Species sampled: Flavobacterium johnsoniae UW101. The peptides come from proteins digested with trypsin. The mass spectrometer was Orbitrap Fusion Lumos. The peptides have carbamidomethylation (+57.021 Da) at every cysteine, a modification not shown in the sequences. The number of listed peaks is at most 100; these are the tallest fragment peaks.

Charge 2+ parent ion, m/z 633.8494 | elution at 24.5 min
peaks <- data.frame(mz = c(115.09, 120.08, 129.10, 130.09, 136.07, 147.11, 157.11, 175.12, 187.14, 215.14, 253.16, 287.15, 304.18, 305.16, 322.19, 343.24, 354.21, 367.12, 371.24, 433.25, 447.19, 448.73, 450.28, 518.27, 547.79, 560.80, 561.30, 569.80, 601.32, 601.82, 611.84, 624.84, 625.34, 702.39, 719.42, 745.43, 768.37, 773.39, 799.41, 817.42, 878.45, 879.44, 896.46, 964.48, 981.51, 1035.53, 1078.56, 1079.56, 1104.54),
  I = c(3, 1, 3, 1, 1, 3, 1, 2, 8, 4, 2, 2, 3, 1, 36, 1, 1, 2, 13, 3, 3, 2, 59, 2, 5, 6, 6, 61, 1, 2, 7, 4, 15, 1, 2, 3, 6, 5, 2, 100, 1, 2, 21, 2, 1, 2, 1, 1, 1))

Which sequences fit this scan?
TLRPAYDFRK, confident, 99%

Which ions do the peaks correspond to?
147.11 = y1, 450.28 = y3, 799.41 = y6, 896.46 = y7, 448.73 = y7++, 215.14 = b2, 371.24 = b3, 702.39 = b6, 817.42 = b7, 964.48 = b8, 560.80 = b9++, 129.10 = y1-H2O, 130.09 = y1-NH3, 433.25 = y3-NH3, 878.45 = y7-H2O, 879.44 = y7-NH3, 1035.53 = y8-NH3, 518.27 = y8-NH3++, 354.21 = b3-NH3, 187.14 = a2, 343.24 = a3, 624.84 = prec-H2O++, 625.34 = prec-NH3++, 304.18 = int FR, 447.19 = int PAYD, 120.08 = imm. F, 136.07 = imm. Y, 561.30 = b9++ iso1

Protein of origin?
TonB-dependent receptor (Fjoh_2466, A5FH32), residues 323 to 332.

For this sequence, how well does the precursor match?
Theory gives m/z 633.8513; the error is then -3.0 ppm.